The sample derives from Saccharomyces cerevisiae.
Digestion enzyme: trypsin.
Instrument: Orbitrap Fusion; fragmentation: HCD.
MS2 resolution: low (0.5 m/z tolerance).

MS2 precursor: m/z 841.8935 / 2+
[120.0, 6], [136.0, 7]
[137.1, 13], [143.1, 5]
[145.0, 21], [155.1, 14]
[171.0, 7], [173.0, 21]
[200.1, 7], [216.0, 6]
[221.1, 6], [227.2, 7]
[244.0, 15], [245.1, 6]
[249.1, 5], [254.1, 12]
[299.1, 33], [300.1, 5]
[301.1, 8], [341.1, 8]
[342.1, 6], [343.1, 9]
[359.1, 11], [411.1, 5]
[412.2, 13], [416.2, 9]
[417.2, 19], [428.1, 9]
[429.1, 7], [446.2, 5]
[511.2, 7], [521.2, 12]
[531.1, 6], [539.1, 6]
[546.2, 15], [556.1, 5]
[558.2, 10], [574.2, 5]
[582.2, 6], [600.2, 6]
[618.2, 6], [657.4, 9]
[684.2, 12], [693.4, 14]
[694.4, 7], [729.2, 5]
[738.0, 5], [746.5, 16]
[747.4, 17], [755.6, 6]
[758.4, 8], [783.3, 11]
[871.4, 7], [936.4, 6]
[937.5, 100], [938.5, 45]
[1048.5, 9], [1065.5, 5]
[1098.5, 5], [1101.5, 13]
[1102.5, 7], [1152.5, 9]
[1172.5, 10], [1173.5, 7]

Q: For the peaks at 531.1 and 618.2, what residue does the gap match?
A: The step is 87.1; serine (S) has residue mass 87.0 and matches it.

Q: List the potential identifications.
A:
  TAQDDSQPFFEYVK(+8.01): 99%

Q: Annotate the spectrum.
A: y7 at 937.5, y7 13C at 938.5, a2 at 145.0, b2 at 173.0, y3 at 417.2, b7 at 746.5, y4 at 546.2, y5 at 693.4, y1 or b2-H2O at 155.1, y1-H2O at 137.1, y2 at 254.1, y8-NH3 at 1048.5, b4 at 416.2, y9 at 1152.5, b3 at 301.1, imm(Y) at 136.0, y5 13C at 694.4, b6 at 618.2, b5 at 531.1, b6-H2O at 600.2, imm(F) at 120.0, y8 at 1065.5, b7-NH3 at 729.2

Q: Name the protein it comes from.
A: NADPH-dependent alpha-keto amide reductase (YDL124W, Q07551), residues 217 to 230.

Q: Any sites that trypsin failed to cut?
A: The peptide contains none.

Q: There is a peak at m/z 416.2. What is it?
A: At m/z 416.2 the ion is b4, which denotes the first 4 residues (TAQD), charge 1+.